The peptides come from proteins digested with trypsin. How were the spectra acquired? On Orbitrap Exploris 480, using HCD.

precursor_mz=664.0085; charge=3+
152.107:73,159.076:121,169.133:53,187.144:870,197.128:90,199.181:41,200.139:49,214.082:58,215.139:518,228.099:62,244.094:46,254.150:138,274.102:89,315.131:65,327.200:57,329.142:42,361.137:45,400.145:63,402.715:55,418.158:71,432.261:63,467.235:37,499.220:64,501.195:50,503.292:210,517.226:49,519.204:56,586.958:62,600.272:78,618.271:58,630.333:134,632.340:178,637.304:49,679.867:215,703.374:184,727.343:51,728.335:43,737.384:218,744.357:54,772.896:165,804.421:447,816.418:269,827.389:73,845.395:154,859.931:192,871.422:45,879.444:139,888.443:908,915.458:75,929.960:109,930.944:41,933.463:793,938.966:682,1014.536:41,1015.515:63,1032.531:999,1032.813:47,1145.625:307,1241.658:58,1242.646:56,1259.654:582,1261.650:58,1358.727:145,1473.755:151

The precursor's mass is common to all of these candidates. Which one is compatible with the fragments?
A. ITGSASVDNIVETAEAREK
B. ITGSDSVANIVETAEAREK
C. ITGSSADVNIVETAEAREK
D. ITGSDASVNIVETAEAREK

Choice C, ITGSSADVNIVETAEAREK. Number of matched b and y ions: 20 for A, 18 for B, 23 for C and 20 for D.

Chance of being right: 0.99
Matched peaks:
TG internal	159.08
a2	187.14
b2-18	197.13
b2	215.14
b3-18	254.15
SAD internal	274.10
VNI internal	327.20
SSAD internal	361.14
y7^2	402.72
y3	432.26
y8^2	467.24
y4	503.29
y11^2	630.33
y5	632.34
y12^2	679.87
y6	703.37
y13^2	737.38
y14^2	772.90
y7	804.42
y15^2	816.42
b9-18	827.39
b9	845.40
y16^2	859.93
y17-18^2	879.44
y17^2	888.44
y8-18	915.46
y18-18^2	929.96
y8	933.46
y18^2	938.97
y9-17	1015.52
y9	1032.53
y10	1145.63
y11-18	1241.66
y11	1259.65
y12	1358.73
y13	1473.76